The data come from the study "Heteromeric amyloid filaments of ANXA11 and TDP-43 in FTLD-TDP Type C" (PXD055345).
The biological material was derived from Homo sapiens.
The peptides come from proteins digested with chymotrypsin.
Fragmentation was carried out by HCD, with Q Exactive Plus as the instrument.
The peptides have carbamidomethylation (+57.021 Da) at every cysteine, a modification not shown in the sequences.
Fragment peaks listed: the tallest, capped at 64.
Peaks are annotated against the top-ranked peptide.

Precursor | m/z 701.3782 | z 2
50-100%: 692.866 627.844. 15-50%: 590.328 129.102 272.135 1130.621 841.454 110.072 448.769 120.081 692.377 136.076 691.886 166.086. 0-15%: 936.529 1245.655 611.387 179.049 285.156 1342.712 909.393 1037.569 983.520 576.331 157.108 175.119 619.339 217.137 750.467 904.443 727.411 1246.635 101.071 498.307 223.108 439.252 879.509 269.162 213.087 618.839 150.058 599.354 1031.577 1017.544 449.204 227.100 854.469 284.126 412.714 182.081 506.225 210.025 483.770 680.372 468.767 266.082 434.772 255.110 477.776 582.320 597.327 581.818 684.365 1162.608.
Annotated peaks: prec-NH3++ (692.866), b10++ (590.328), b2 (272.135), y10 (1130.621), b7++ (448.769), immonium F (120.081), prec-H2O++ (692.377), y1 (166.086), b8-NH3 (936.529), y11 (1245.655), b5 (611.387), b11++ isotope (619.339), b6-NH3 (750.467), b4 (498.307), y2 (223.108), b7-NH3 (879.509), b11++ (618.839), y9 (1017.544), y4 (449.204), internal EGP (284.126), y5 (506.225), b8-NH3++ (468.767), b2-NH3 (255.110), b10-NH3++ isotope (582.320), b10-NH3++ (581.818)
Peptide: RDILLREGPEGF
ID confidence: near certain, 99%
Alternative assignments: nothing close
Elemental formula: C62H100N18O19
Calculated monoisotopic mass: 1400.7412 Da
Bond coverage: 9 of 11
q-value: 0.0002
Protein match: Pyruvate carboxylase, mitochondrial (PC, P11498)
Taxon: Homo sapiens
Measured neutral mass: 1400.742 Da